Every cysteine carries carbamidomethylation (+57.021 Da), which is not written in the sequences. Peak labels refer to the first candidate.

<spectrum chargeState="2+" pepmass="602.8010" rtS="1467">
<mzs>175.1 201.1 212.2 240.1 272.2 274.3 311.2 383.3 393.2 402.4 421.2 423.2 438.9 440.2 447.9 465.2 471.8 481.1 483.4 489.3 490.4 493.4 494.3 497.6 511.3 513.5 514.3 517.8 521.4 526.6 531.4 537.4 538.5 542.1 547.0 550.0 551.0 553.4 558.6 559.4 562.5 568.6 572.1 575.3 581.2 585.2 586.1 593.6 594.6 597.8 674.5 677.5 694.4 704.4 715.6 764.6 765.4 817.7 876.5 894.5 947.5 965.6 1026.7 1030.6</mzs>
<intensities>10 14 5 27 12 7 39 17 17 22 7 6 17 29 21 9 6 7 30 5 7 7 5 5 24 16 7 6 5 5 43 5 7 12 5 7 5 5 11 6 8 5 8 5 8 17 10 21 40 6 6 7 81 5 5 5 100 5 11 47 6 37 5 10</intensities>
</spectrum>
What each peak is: 765.4 [y6], 694.4 [y5], 894.5 [y7], 531.4 [y4], 311.2 [b3], 965.6 [y8], 483.4 [y8(2+)], 440.2 [b4], 240.1 [b2], 511.3 [b5], 402.4 [y3], 447.9 [y7(2+)], 593.6 [prec-18(2+)], 438.9 [y7-18(2+)], 383.3 [y6(2+)], 876.5 [y7-18], 175.1 [y1], 1030.6 [b9], 274.3 [y2], 493.4 [b5-18], 677.5 [y5-17], 947.5 [y8-18], 423.2 [b4-17], 212.2 [a2]
Suggested sequence: (-17.03)-QQAEAYEKVR, probability 99%
Mods: cyclisation to pyroglutamate on the N-terminus
Monoisotopic mass: 1203.5884 Da
Explained intensity: 65%
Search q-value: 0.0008

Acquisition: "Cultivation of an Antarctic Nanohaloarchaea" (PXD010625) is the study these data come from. Sample details: run type: fraction series; organism: Candidatus Nanohaloarchaeum antarcticus with Halorubrum lacusprofundi (enrichment co-culture); material: cells (whole cell protein extract); extract: SDS-PAGE gel slice, in-gel trypsin digest; fraction: gel slice 175-315 kDa. Peptides were generated by digestion with trypsin. Data acquired on Orbitrap Fusion Lumos. MS2 resolution: low (0.5 m/z tolerance).